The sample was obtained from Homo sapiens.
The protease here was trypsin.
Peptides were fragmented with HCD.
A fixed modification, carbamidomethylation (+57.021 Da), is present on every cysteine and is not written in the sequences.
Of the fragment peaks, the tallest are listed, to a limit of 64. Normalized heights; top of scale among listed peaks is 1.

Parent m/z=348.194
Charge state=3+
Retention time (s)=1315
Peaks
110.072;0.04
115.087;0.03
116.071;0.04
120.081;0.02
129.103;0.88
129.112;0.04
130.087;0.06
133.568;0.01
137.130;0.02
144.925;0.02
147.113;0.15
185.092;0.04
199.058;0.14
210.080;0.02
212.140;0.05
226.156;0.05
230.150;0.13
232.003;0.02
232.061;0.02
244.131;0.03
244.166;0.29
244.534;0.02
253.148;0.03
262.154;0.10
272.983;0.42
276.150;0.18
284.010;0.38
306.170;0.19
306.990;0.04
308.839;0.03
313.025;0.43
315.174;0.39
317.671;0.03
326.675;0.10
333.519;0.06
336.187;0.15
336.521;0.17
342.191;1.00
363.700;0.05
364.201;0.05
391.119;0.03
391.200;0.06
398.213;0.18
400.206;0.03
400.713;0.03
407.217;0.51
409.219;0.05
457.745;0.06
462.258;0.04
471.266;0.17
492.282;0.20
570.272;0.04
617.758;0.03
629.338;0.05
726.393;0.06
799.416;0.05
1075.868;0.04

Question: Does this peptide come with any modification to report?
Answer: No modifications to list.

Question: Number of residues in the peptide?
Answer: Peptide length = 9 residues.

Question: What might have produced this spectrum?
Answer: TKSPHTFPK
Conf.: confident, 99%

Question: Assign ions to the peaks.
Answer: 147.113 is y1 +K, 244.166 is y2 +P, 492.282 is y4 +TF, 629.338 is y5 +H, 315.174 is y5²⁺, 726.393 is y6 +P, 363.700 is y6²⁺, 407.217 is y7²⁺ +S, 471.266 is y8²⁺ +K, 230.150 is b2 +TK, 276.150 is b5²⁺ +SPH, 326.675 is b6²⁺ +T, 799.416 is b7 +F, 400.206 is b7²⁺, 129.103 is y1-H2O, 130.087 is y1-NH3, 226.156 is y2-H2O, 306.170 is y5-H2O²⁺, 398.213 is y7-H2O²⁺, 462.258 is y8-H2O²⁺, 212.140 is b2-H2O, 317.671 is b6-H2O²⁺, 391.200 is b7-H2O²⁺, 342.191 is prec-H2O³⁺, 185.092 is int. SP, 110.072 is Imm-H, 120.081 is Imm-F